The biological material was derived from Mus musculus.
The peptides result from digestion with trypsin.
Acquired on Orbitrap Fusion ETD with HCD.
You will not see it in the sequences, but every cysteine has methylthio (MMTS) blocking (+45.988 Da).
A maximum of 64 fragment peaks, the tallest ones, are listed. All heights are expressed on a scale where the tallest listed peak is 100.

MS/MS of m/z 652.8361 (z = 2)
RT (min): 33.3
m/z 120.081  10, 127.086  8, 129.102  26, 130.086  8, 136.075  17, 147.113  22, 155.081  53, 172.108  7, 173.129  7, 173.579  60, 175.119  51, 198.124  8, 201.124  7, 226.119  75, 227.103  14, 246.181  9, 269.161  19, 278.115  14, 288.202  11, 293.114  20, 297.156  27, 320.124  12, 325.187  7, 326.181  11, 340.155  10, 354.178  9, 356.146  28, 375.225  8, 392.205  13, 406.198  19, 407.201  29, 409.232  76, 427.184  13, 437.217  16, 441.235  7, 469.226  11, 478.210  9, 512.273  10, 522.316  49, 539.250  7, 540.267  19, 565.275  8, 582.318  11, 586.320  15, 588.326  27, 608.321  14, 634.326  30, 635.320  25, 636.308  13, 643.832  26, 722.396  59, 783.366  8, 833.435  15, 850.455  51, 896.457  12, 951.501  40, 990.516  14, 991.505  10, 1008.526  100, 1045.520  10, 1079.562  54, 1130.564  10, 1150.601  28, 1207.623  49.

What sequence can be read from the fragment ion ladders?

Given a precursor m/z of 652.8361 and a charge of 2+, the neutral mass equals 1303.658 Da.

y series, reading in from the C-terminus, initial value water plus a proton (19.018):
y1 175.119: +156.101 = R
y3 409.232: +234.113 = a gap that could be A + Y, or F + S, or H + P
y4 522.316: +113.084 = L/I
y6 722.396: +200.080 = a gap that could be A + E
y7 850.455: +128.059 = Q
y8 951.501: +101.046 = T
y9 1008.526: +57.025 = G
y10 1079.562: +71.036 = A
y11 1150.601: +71.039 = A
y12 1207.623: +57.022 = G
Gap from the last y ion to MH+: 97.04 = P

b series (read from the N-terminus; start 1.007, a proton):
b2 155.081: +154.074 = a gap that could be G + P
b3 226.119: +71.038 = A
b4 297.156: +71.037 = A
b5 354.178: +57.022 = G
b ion 783.366: +429.188 = a gap that this step does not resolve
b ion 896.457: +113.091 = L/I
b ion 1130.564: +234.107 = a gap that could be A + Y, or F + S, or H + P
Remainder from the last b ion to MH+ minus water: 156.09 = R

So far the sequence reads PGAAGTQ<gap 200.080>L<gap 234.107>R, with masses in place of the unread parts. Leu and Ile weigh the same, so both are written L.

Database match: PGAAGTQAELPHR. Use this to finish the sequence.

200.080: AE, 200.080 by calculation
234.107: PH, 234.112 by calculation
Total: 1303.663 Da calculated, 1303.658 Da from the precursor.

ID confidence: very high
Assigned peaks:
y1: 175.119
y3: 409.232
y4: 522.316
y6: 722.396
y7: 850.455
y8: 951.501
y9: 1008.526
y10: 1079.562
y11: 1150.601
y12: 1207.623
b2: 155.081
b3: 226.119
b4: 297.156
b5: 354.178
b9: 783.366
b10: 896.457
b12: 1130.564
y3-17: 392.205
y5-17: 634.326
y7-17: 833.435
y9-18: 990.516
y9-17: 991.505
b6-18: 437.217
b7-18: 565.275
b8-18: 636.308
a2: 127.086
a3: 198.124
a4: 269.161
a5: 326.181
precursor-18^2: 643.832